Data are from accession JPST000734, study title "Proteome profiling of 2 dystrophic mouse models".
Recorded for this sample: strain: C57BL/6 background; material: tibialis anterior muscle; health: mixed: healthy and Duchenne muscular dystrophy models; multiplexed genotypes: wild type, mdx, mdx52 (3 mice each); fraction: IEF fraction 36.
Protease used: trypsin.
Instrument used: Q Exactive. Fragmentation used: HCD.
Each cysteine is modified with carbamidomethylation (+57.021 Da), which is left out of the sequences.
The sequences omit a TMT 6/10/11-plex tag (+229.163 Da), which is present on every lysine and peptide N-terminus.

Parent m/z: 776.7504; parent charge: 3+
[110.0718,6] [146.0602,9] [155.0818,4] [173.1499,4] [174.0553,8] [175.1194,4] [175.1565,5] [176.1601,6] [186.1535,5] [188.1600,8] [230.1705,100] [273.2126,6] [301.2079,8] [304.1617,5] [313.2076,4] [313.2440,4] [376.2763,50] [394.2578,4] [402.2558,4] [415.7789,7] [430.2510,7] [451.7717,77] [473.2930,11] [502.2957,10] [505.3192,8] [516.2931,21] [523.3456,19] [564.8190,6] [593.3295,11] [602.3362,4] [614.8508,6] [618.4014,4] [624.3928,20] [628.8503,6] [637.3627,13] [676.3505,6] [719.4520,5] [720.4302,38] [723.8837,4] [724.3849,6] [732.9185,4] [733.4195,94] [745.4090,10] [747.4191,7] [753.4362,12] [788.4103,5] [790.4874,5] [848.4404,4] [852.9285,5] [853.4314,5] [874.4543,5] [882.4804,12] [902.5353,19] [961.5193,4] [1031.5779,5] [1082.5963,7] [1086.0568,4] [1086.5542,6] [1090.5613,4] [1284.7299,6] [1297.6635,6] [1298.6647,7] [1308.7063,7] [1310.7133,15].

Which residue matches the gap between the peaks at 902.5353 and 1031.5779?
Difference 129.0426, in line with glutamate (E) (residue mass 129.0426).

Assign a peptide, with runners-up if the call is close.
1. AEKDEPGAW(kyn)EETFK (prob. 0.90)

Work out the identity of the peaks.
- intact tag, 230.1705
- b4++, 451.7717
- y1+, 376.2763
- b5++, 516.2931
- y3+, 624.3928
- y2+, 523.3456
- b4+, 902.5353
- y4+, 753.4362
- y5+, 882.4804
- b7++, 593.3295
- b1+, 301.2079
- b2+, 430.2510
- y9+ isotope, 1298.6647
- b9++ isotope, 724.3849
- y9+, 1297.6635
- a1+, 273.2126
- b8++, 628.8503
- b6++, 564.8190
- b11++ isotope, 853.4314
- b10++, 788.4103
- b5+, 1031.5779
- b11++, 852.9285
- b9++, 723.8837
- b3++, 394.2578
- a2+, 402.2558
- internal-EKD, 602.3362

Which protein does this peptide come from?
Neutral alpha-glucosidase AB (Ganab, Q8BHN3), residues 218 to 231.

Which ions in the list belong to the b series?
b1, b2, b3, b4, b5, b6, b7, b8, b9, b10 and b11.